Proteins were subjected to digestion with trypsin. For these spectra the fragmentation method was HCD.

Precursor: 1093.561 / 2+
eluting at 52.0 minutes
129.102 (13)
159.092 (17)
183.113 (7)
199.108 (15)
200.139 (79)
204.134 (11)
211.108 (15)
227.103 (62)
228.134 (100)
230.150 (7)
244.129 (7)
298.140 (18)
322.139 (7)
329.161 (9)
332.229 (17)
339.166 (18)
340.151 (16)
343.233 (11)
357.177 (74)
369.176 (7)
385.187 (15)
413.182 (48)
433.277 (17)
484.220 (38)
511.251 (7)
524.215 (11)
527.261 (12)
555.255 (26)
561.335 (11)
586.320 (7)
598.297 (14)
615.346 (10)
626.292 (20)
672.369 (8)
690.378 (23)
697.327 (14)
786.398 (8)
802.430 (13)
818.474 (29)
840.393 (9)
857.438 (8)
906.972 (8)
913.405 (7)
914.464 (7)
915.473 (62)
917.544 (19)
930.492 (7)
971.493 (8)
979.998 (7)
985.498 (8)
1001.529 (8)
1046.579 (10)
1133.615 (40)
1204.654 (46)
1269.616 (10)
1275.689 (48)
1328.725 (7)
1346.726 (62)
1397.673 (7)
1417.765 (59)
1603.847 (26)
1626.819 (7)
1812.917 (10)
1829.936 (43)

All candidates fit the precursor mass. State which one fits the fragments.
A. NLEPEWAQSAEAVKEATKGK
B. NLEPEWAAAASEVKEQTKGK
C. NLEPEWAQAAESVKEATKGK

The peptide is NLEPEWAAAASEVKEQTKGK (B). How many b and y ions does each candidate match? 13 for A, 21 for B and 13 for C.

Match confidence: 0.99
Matched peaks: 204.134 is y2 | 332.229 is y3 | 433.277 is y4 | 561.335 is y5 | 690.378 is y6 | 818.474 is y7 | 917.544 is y8 | 1046.579 is y9 | 1133.615 is y10 | 1204.654 is y11 | 1275.689 is y12 | 1346.726 is y13 | 1417.765 is y14 | 1603.847 is y15 | 802.430 is y15++ | 1829.936 is y17 | 915.473 is y17++ | 979.998 is y18++ | 228.134 is b2 | 357.177 is b3 | 840.393 is b7 | 129.102 is y1-H2O | 672.369 is y6-H2O | 1328.725 is y13-H2O | 1812.917 is y17-NH3 | 211.108 is b2-NH3 | 339.166 is b3-H2O | 340.151 is b3-NH3 | 200.139 is a2 | 199.108 is internal EP-CO | 227.103 is internal EP | 230.150 is internal TK | 329.161 is internal WAA | 413.182 is internal PEW | 484.220 is internal PEWA | 555.255 is internal PEWAA | 626.292 is internal PEWAAA | 159.092 is Imm-W